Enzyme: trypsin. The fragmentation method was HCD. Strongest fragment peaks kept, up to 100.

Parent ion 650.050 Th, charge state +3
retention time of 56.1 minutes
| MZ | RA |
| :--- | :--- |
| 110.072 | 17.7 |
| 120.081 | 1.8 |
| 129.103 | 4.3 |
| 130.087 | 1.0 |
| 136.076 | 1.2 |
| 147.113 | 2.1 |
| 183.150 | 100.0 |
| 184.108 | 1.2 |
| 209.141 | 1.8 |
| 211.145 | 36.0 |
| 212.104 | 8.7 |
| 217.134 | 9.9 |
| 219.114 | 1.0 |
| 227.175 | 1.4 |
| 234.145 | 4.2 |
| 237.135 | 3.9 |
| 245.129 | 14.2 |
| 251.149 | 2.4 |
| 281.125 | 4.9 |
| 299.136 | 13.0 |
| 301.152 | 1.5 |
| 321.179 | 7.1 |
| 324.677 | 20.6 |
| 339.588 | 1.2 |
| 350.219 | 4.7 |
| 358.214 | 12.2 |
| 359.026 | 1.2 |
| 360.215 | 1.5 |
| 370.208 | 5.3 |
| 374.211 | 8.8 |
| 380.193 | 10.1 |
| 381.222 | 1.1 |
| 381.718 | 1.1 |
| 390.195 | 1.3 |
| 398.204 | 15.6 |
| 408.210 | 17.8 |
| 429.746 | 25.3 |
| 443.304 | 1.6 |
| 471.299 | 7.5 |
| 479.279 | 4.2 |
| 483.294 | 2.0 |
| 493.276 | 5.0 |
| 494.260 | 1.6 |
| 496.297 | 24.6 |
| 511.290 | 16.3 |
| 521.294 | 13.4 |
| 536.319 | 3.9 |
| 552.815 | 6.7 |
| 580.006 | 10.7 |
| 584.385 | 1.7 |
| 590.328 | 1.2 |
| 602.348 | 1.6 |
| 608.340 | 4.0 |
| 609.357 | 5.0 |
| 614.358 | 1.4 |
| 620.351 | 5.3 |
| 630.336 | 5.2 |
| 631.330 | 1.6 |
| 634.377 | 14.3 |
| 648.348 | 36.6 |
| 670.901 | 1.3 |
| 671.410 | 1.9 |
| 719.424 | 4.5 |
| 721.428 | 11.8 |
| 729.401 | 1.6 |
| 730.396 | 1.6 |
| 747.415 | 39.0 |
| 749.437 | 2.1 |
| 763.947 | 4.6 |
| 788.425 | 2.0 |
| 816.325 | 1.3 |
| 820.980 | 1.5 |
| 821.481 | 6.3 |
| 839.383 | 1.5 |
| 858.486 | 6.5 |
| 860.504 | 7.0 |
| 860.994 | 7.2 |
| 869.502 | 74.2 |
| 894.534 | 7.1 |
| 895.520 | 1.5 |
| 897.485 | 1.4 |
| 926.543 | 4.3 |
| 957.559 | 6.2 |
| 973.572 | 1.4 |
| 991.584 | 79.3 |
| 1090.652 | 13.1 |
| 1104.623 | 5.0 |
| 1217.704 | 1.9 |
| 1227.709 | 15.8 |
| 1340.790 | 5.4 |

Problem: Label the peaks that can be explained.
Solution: 147.11 y1, 234.15 y2, 321.18 y3, 408.21 y4, 521.29 y5, 634.38 y6, 894.53 y8, 991.58 y9, 496.30 y9^2, 1090.65 y10, 1227.71 y11, 614.36 y11^2, 1340.79 y12, 670.90 y12^2, 763.95 y14^2, 820.98 y15^2, 869.50 y16^2, 580.01 y16^3, 211.15 b2, 608.34 b6, 721.43 b7, 858.49 b8, 429.75 b8^2, 957.56 b9, 479.28 b9^2, 129.10 y1-H2O, 130.09 y1-NH3, 390.20 y4-H2O, 973.57 y9-H2O, 860.50 y16-H2O^2, 860.99 y16-NH3^2, 590.33 b6-H2O, 183.15 a2, 184.11 int PN-CO, 209.14 int HV-CO, 212.10 int PN, 217.13 int PF-CO, 227.18 int II, 237.14 int HV, 245.13 int PF, 251.15 int IH, 281.13 int PNS-H2O, 299.14 int PNS, 301.15 int NSV, 350.22 int VIH, 358.21 int PFI, 398.20 int PNSV, 471.30 int PFII, 511.29 int PNSVI, 584.39 int PFIII, 648.35 int PNSVIH, 671.41 int PFIIIS, 110.07 imm. H, 120.08 imm. F

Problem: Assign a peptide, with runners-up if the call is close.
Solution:
1. PLPNSVIHVPFIIISSSK	0.99